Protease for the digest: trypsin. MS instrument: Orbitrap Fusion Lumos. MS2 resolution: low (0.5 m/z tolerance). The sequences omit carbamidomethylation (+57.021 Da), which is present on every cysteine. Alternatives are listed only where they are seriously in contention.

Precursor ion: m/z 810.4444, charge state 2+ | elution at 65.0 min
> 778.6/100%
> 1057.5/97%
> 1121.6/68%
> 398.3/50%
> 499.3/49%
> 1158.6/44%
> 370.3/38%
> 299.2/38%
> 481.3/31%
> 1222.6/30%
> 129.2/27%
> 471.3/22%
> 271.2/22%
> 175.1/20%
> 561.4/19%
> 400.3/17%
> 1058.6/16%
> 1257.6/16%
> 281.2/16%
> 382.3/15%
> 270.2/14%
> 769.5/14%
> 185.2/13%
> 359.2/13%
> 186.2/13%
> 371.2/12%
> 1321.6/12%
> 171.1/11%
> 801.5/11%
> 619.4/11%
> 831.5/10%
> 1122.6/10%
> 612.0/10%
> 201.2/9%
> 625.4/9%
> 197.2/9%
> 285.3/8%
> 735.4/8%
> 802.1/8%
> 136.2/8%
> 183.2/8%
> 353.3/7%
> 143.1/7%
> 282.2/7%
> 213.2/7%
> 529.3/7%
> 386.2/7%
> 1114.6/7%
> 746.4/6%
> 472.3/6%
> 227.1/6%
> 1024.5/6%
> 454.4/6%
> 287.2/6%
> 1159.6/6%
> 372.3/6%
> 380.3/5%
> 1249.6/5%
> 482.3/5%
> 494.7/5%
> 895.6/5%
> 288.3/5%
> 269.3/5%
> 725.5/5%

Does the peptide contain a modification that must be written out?
Yes, it is modified: oxidation on M8.

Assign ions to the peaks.
y1+	175.1
y2+	288.3
y3+	359.2
y4+	472.3
y5+	619.4
y7+	895.6
y8+	1024.5
y9+	1121.6
y9++	561.4
y10+	1222.6
y10++	612.0
y11+	1321.6
y13++	746.4
b3+	299.2
b4+	398.3
b5+	499.3
b7+	725.5
y2-H2O+	270.2
y4-H2O+	454.4
b3-H2O+	281.2
b4-H2O+	380.3
b5-H2O+	481.3
a4+	370.3
a5+	471.3
a3+ or y2-NH3+	271.2
precursor-H2O++	801.5
y9+ M+1	1122.6

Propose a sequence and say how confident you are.
KGIVTPEM[Oxidation]EFIAIR (prob. 0.99)

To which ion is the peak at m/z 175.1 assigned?
It is y1+ at m/z 175.1: the last residue (R), charge 1+.

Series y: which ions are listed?
y1, y2, y3, y4, y5, y7, y8, y9, y10, y11 and y13.